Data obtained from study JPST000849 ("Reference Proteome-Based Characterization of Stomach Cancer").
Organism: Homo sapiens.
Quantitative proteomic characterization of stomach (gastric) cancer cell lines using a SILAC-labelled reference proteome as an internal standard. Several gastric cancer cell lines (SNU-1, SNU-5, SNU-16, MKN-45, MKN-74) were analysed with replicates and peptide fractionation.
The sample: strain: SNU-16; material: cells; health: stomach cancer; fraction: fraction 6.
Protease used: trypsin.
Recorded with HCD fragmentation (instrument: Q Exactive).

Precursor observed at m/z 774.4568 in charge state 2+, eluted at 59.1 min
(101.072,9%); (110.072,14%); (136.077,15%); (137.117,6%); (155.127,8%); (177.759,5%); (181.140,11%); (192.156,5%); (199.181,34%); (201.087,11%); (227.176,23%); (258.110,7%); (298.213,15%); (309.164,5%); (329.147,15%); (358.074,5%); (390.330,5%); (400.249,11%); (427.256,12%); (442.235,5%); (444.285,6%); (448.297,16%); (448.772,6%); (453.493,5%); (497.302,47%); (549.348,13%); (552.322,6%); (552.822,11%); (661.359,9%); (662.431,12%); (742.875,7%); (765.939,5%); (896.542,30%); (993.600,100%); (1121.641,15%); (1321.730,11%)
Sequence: LIAEQPPHLTPGIR(+6.02) (confidence 0.99)
Bonds covered: 10 of 13 | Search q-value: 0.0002 | Protein match: Phosphoserine phosphatase (PSPH, P78330) | Residues: 79-92 | Protein's organism: Homo sapiens
Fragment matches:
  101.072 imm Q
  110.072 imm H
  181.140 y1+
  199.181 a2+
  201.087 internal AE
  227.176 b2+
  258.110 internal EQ
  298.213 b3+
  329.147 internal AEQ
  400.249 y7++
  427.256 b4+
  448.297 y4+
  448.772 y8++
  497.302 y9++
  549.348 y5+
  552.322 y10-H2O++
  552.822 y10-NH3++
  662.431 y6+
  765.939 p-NH3++
  896.542 y8+
  993.600 y9+
  1121.641 y10+
  1321.730 y12+